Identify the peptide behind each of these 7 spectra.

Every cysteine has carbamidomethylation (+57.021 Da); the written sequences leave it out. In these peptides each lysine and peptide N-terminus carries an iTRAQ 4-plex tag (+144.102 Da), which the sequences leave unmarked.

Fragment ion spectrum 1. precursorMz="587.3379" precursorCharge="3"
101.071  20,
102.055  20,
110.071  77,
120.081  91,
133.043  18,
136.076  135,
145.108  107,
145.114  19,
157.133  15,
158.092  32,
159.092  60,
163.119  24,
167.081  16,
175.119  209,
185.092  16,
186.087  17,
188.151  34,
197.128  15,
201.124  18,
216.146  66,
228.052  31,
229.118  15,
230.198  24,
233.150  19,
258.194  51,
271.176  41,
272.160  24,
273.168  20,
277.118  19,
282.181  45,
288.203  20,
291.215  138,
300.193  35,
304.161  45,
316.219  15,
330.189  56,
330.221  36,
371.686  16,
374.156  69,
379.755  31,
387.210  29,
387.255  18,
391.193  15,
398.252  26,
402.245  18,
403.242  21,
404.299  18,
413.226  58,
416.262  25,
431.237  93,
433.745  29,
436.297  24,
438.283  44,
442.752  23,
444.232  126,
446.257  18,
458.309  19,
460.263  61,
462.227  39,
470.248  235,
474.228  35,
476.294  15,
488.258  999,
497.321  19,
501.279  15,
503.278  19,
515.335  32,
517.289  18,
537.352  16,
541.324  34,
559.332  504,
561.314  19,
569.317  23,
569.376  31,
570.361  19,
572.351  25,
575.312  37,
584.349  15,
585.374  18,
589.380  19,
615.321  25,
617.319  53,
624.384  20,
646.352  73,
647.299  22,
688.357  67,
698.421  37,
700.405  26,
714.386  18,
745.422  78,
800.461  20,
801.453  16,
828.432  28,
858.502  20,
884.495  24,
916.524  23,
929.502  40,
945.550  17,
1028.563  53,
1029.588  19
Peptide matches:
1. AVTVGQTTLVAIATDR [near certain, 99%]
Modified residues: only the fixed ones | Theoretical neutral mass: 1758.9961 Da | Precursor mass error: -2.4 ppm
Fragment matches:
101.071 → imm. Q
145.108 → cleaved tag
158.092 → y1-NH3
175.119 → y1
188.151 → a1
216.146 → b1
391.193 → y3
398.252 → b3-H2O
416.262 → b3
462.227 → y4
497.321 → b4-H2O
515.335 → b4
572.351 → b5
575.312 → y5
646.352 → y6
700.405 → b6
714.386 → y14-H2O^2
745.422 → y7
801.453 → b7
858.502 → y8
884.495 → b8-H2O

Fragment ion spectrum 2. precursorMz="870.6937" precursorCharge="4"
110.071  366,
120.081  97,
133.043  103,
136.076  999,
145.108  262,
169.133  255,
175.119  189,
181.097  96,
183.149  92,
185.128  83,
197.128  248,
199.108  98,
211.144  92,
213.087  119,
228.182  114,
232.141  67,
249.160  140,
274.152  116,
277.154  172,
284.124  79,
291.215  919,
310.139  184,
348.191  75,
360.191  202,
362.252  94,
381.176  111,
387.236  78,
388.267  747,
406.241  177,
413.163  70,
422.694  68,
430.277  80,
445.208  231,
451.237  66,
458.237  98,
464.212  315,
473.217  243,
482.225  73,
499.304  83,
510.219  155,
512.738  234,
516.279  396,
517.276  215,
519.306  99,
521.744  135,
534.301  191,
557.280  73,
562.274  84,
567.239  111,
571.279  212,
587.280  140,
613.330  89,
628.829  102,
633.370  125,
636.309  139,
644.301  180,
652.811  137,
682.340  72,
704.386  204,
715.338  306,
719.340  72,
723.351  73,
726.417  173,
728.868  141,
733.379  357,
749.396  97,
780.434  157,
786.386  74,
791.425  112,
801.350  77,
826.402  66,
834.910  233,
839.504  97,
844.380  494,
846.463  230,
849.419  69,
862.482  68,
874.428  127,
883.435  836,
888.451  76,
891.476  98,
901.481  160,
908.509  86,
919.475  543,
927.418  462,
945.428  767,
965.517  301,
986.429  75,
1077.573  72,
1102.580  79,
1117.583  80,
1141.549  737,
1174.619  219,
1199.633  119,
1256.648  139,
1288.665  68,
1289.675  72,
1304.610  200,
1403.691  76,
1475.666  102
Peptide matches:
1. SPEEGAETPVYLALLPPDAEGPHGQFVQDK [near certain, 99%]
Modified residues: only the fixed ones | Theoretical neutral mass: 3478.7500 Da | Precursor mass error: -1.2 ppm
Fragment matches:
110.071 → imm. H
120.081 → imm. F
136.076 → imm. Y
145.108 → cleaved tag
169.133 → int PV-CO
181.097 → int TP-H2O
183.149 → int LP-CO
185.128 → int LA
197.128 → int PV
199.108 → int TP
211.144 → int LP
213.087 → int PD
232.141 → b1
249.160 → int YL-CO
277.154 → int YL
284.124 → int PDA
291.215 → y1
310.139 → int PPD
348.191 → int YLA
360.191 → int PVY
381.176 → int PPDA
406.241 → y2
458.237 → b3
510.219 → int PPDAE
517.276 → y3-NH3
534.301 → y3
567.239 → int PPDAEG
587.280 → b4
628.829 → y10^2
633.370 → y4
644.301 → b5
715.338 → b6
728.868 → y12^2
780.434 → y5
786.386 → y13^2
826.402 → y14-NH3^2
834.910 → y14^2
844.380 → b7
874.428 → y15-H2O^2
883.435 → y15^2
891.476 → y6-NH3
927.418 → b8-H2O
945.428 → b8
965.517 → y7
1102.580 → y8
1141.549 → b10
1199.633 → y9
1256.648 → y10
1304.610 → b11

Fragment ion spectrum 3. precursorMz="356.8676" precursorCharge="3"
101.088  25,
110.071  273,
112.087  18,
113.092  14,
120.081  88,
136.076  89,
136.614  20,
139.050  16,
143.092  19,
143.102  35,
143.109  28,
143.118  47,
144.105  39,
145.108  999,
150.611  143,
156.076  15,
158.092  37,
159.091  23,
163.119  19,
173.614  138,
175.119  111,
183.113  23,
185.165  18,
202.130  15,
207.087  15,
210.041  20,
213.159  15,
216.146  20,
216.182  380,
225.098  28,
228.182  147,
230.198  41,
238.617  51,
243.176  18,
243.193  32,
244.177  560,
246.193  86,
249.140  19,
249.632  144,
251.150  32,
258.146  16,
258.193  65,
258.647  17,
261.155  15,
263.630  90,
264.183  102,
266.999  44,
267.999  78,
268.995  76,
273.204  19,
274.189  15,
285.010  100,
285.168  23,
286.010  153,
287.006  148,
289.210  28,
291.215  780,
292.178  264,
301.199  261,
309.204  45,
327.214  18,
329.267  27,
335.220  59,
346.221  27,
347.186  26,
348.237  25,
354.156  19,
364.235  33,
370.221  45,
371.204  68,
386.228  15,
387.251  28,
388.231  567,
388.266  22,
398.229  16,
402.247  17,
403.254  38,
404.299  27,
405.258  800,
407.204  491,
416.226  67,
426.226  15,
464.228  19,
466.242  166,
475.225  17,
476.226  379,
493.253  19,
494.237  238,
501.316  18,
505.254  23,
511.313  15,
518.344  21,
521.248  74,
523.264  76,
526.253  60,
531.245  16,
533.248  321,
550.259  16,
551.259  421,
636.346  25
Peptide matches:
1. FDSGLNK [near certain, 98%]
Modified residues: only the fixed ones | Theoretical neutral mass: 1067.5855 Da | Precursor mass error: -4.2 ppm
Fragment matches:
120.081 → imm. F
145.108 → cleaved tag
258.146 → int SGL
264.183 → a1
273.204 → y1-H2O
274.189 → y1-NH3
291.215 → y1
292.178 → b1
388.231 → y2-NH3
405.258 → y2
407.204 → b2
466.242 → a3
476.226 → b3-H2O
494.237 → b3
501.316 → y3-NH3
518.344 → y3
523.264 → a4
533.248 → b4-H2O
551.259 → b4

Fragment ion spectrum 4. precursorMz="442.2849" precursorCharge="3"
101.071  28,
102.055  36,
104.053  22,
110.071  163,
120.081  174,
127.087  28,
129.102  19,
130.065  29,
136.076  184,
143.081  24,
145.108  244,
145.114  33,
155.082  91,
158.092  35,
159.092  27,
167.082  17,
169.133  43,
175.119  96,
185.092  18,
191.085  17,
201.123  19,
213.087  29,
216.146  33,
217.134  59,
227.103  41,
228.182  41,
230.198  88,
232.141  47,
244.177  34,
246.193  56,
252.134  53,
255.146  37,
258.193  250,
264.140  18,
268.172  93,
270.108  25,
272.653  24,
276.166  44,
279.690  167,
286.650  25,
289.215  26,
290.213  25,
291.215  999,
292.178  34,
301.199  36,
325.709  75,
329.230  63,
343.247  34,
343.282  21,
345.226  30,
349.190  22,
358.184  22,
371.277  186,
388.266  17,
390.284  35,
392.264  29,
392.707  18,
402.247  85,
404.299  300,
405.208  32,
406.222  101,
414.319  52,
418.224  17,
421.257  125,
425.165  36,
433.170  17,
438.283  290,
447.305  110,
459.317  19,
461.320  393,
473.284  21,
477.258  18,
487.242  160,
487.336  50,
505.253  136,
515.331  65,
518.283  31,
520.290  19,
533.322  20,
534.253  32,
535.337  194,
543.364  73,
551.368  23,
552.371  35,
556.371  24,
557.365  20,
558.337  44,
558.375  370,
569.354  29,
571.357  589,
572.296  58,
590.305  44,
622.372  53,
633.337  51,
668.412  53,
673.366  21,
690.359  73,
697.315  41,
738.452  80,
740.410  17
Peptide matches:
1. LLAEPVPGIK [near certain, 99%]
Modified residues: only the fixed ones | Theoretical neutral mass: 1323.8370 Da | Precursor mass error: -3.1 ppm
Fragment matches:
102.055 → imm. E
127.087 → int PG-CO
145.108 → cleaved tag
155.082 → int PG
227.103 → int EP
230.198 → a1
258.193 → b1
279.690 → y4^2
291.215 → y1
343.282 → a2
371.277 → b2
404.299 → y2
414.319 → a3
461.320 → y3
543.364 → a4
558.375 → y4
571.357 → b4
668.412 → b5

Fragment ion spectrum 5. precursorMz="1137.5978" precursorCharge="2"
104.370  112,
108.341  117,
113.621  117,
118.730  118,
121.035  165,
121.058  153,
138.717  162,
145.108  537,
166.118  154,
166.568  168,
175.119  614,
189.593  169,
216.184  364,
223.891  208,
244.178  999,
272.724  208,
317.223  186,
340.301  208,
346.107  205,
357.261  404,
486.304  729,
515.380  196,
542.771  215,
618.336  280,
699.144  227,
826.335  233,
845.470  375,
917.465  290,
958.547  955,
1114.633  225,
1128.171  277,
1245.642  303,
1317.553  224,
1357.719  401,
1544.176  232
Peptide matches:
1. VIESTQDLGNDLAGVMALQR [very likely, 90%]
Modified residues: only the fixed ones | Theoretical neutral mass: 2273.1807 Da | Precursor mass error: +0.1 ppm
Fragment matches:
145.108 → cleaved tag
175.119 → y1
216.184 → a1
244.178 → b1
357.261 → b2
486.304 → b3
618.336 → y5
845.470 → y8
917.465 → b7
958.547 → y9
1357.719 → y13

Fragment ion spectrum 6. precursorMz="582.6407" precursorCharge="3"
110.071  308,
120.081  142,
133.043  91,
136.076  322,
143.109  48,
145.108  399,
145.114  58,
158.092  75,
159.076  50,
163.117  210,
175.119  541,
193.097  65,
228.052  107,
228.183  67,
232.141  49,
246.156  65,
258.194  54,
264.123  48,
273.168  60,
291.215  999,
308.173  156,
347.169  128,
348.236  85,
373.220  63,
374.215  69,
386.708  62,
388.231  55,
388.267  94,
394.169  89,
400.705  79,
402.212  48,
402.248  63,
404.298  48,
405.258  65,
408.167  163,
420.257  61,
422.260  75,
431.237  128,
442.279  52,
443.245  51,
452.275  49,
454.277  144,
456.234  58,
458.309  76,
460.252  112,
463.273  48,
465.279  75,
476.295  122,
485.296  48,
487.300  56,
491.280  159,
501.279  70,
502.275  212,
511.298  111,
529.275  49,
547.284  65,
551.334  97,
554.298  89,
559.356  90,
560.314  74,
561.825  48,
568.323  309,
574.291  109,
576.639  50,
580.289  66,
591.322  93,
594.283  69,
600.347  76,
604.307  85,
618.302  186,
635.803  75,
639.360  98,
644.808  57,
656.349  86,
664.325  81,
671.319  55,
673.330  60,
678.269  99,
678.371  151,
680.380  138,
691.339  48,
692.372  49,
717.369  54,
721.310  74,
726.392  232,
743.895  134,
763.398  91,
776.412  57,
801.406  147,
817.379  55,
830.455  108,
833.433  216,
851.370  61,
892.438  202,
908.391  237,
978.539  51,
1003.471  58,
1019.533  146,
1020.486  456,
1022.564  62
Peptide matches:
1. DGRPTELGGCTAIVR [near certain, 99%]
Modified residues: only the fixed ones | Theoretical neutral mass: 1744.9012 Da | Precursor mass error: -0.5 ppm
Fragment matches:
133.043 → imm. C(cam)
145.108 → cleaved tag
158.092 → y1-NH3
175.119 → y1
232.141 → a1
400.705 → b6^2
456.234 → b3-NH3
458.309 → y4
529.275 → y10-H2O^2
559.356 → y5
576.639 → p-H2O^3
580.289 → y11-NH3^2
594.283 → b10^2
635.803 → b11-H2O^2
644.808 → b11^2
671.319 → b12-H2O^2
743.895 → y14^2
776.412 → y7
833.433 → y8

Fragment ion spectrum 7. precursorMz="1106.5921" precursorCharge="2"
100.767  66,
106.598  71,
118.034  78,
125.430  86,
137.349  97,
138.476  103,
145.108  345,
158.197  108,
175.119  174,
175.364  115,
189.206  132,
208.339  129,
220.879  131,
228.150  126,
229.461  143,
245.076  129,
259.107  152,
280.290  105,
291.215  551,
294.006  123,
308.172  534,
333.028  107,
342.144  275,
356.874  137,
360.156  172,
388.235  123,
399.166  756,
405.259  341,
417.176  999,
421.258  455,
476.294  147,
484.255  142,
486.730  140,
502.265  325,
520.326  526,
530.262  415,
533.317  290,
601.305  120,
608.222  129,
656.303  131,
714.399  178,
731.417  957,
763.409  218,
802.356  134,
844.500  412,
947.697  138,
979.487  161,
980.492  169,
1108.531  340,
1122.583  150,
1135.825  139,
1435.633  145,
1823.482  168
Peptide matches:
1. YLVQDTDEFILPTGANK [near certain, 99%]
Modified residues: only the fixed ones | Theoretical neutral mass: 2211.1667 Da | Precursor mass error: +1.3 ppm
Fragment matches:
145.108 → cleaved tag
245.076 → int DE
291.215 → y1
308.172 → b1
388.235 → y2-NH3
405.259 → y2
421.258 → b2
476.294 → y3
520.326 → b3
533.317 → y4
714.399 → y6-NH3
731.417 → y6
763.409 → b5
844.500 → y7
979.487 → b7
980.492 → b7 M+1
1108.531 → b8

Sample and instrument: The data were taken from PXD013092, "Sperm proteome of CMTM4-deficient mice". Sample: Mus musculus. Sample conditions: material: sperm; itraq mix: Cmtm4 knockout and wild type. The proteins had been digested by trypsin. The experiment used Q Exactive as its mass spectrometer.